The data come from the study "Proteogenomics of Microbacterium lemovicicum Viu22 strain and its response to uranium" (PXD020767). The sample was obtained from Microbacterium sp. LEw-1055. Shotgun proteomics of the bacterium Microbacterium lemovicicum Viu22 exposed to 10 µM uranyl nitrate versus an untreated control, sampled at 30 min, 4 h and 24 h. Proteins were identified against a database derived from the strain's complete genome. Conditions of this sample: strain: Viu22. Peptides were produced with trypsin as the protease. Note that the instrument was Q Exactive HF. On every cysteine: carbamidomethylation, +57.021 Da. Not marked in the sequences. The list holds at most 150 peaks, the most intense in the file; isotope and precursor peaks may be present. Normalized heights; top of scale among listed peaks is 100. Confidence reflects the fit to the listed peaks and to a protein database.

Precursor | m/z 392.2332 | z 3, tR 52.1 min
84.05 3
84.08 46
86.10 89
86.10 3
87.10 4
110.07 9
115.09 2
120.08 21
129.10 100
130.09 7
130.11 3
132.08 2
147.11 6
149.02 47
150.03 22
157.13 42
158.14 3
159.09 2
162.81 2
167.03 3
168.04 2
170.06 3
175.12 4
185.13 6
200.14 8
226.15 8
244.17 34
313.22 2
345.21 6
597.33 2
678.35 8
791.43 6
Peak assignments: [(84.08, "K-NH3 immonium"), (86.10, "L/I immonium"), (87.10, "L/I immonium isotope"), (120.08, "F immonium"), (129.10, "y1-H2O"), (130.09, "y1-NH3"), (130.11, "y1-H2O isotope"), (147.11, "y1"), (157.13, "a2"), (158.14, "a2 isotope"), (185.13, "b2"), (200.14, "int. AK"), (226.15, "y2-H2O"), (244.17, "y2"), (313.22, "int. LAK"), (345.21, "y3"), (678.35, "y6"), (791.43, "y7")]
Shortlist:
1. ALAKLDAFTPK 99%
PTMs: none
Elemental formula: C55H91N13O15
Calculated monoisotopic mass: 1173.6758 Da
Intensity explained: 79%
Backbone bonds with an ion: 6 of 10
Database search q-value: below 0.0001
Source protein: Peptidase M13 (RSA3_06135, A0A147F9H0)
Precursor neutral mass: 1173.678 Da
Order not shown by the fragments: A1-L2, A3-K4, D6-F8